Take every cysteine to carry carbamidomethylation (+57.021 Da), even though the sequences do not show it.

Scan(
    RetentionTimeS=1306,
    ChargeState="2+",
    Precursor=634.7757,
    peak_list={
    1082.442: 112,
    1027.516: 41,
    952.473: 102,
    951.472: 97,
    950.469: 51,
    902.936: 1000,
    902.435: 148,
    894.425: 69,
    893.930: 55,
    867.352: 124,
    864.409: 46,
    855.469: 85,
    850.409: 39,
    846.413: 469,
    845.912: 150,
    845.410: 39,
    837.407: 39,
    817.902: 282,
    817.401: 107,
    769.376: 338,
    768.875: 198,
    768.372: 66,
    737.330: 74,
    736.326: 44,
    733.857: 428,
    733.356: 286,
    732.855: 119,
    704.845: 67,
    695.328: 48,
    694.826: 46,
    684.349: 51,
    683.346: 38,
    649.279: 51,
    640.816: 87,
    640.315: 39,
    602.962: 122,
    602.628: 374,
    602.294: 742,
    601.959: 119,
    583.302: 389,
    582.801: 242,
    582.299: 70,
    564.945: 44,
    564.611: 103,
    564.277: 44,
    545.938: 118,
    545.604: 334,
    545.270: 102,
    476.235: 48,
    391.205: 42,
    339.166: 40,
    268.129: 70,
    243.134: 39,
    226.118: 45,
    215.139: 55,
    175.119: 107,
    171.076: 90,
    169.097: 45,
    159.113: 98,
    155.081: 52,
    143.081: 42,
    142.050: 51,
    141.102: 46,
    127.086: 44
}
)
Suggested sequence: SVSQSMSEEER
Confidence in the match: 45%
Alternative assignments: none
Peak identities:
y_1 175.119
y_5 649.279
y_7 867.352
y_9 1082.442
b_2-H2O 169.097
a_2 159.113

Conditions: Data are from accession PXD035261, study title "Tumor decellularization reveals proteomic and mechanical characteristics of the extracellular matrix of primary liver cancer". Sample source (organism): Homo sapiens. Enzyme: trypsin. The measurements used Orbitrap Fusion Lumos as the mass spectrometer and HCD for fragmentation.